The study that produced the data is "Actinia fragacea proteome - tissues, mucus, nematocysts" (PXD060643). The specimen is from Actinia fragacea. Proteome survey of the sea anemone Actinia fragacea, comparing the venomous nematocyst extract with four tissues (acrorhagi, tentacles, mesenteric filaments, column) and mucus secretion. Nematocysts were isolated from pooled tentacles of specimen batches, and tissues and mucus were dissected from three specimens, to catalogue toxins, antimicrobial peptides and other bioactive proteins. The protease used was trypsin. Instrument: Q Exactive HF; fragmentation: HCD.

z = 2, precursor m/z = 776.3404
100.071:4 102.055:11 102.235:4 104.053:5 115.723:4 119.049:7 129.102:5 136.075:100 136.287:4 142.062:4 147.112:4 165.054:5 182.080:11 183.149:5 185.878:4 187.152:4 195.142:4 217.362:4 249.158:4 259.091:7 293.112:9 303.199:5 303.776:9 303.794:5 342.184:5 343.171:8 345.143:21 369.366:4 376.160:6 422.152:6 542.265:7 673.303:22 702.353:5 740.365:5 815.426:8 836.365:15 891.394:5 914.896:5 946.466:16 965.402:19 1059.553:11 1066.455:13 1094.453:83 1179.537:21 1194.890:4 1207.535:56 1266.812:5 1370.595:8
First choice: RADQAMYEELYY
ID confidence: 0.99
Close rivals: nothing close
Calculated monoisotopic mass: 1550.6711 Da
Precursor mass error: -3.2 ppm
From protein: DELTA-actitoxin-Afr1c (A0A515MEN7)
Location: 127-138
Measured neutral mass: 1550.666 Da
Specificity: one end was not made by the enzyme
Residues the ladder does not order: R1-D3, Q4-A5
Peak identities: [(102.055, "imm. E"), (104.053, "imm. M"), (136.075, "imm. Y"), (182.080, "y1"), (259.091, "internal EE"), (293.112, "internal YE"), (343.171, "b3"), (345.143, "y2"), (422.152, "internal YEE"), (542.265, "b5"), (673.303, "b6"), (836.365, "b7"), (965.402, "b8"), (1066.455, "a9"), (1094.453, "b9"), (1179.537, "a10"), (1207.535, "b10"), (1370.595, "b11")]